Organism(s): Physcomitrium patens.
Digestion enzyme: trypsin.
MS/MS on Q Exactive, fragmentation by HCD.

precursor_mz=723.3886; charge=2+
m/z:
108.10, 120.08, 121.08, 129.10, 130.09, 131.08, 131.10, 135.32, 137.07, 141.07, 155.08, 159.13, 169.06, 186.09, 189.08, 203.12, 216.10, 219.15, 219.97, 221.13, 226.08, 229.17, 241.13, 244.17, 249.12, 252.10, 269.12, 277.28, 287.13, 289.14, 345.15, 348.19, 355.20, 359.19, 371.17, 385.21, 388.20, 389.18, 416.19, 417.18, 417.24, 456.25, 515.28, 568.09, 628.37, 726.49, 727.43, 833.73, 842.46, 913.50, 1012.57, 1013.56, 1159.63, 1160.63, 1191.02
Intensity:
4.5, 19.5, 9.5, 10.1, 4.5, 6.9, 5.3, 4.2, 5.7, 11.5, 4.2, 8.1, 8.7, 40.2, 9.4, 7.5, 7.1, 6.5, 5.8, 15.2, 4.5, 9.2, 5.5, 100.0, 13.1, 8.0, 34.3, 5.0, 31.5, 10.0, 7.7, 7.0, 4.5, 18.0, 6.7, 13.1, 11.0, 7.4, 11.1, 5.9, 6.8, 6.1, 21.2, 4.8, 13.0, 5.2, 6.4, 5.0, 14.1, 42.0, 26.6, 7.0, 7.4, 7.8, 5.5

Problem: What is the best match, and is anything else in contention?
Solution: ANTFVADVIGVDPK
Match confidence: confident

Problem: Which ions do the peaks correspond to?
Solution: y2 at 244.17, y9 at 913.50, b2 at 186.09, b3-H2O at 269.12, b3 at 287.13, y10 at 1012.57, y5 at 515.28, imm. F at 120.08, y3 at 359.19, int(TF-CO) at 221.13, y8 at 842.46, int(TF) at 249.12, int(VADV) at 385.21, y6 at 628.37, b4-H2O at 416.19, y1-H2O at 129.10, b2-NH3 at 169.06, y11 13C at 1160.63, y11 at 1159.63, int(NT) at 216.10, int(TFV) at 348.19, y7 at 727.43, b4-NH3 at 417.18, y1-NH3 at 130.09

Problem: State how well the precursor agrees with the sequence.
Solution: The theoretical value, m/z 723.3854, yields a relative error of +4.5 ppm.

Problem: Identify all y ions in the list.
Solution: y2, y3, y5, y6, y7, y8, y9, y10 and y11.

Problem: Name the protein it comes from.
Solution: Malate dehydrogenase (LOC112288564, A9S0Q4), residues 196 to 209.